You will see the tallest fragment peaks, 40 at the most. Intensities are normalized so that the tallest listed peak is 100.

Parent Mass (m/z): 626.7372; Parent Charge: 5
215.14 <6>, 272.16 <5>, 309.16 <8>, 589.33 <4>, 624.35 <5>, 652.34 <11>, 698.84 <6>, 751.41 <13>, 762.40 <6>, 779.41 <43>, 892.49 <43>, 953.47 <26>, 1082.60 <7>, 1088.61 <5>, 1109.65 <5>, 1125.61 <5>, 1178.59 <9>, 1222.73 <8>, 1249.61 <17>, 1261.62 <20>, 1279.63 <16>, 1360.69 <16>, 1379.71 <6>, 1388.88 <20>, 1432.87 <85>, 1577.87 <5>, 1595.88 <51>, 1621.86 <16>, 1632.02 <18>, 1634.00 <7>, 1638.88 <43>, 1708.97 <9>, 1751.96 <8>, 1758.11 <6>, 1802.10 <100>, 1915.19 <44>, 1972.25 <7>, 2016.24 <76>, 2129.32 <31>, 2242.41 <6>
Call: not identified
Neutral mass: 3128.650 Da

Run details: The sample was sourced from Enterobacter cloacae. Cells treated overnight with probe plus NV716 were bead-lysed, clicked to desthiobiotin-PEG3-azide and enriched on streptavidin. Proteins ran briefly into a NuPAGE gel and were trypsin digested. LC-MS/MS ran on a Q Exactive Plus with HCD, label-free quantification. Conditions of this sample: strain: ATCC 23355; material: cell lysate; extract: streptavidin enrichment of click-labelled proteins. enzyme=trypsin. Note that the instrument was Q Exactive Plus. Fragments with a clear isotope pattern were recalculated as singly charged ions.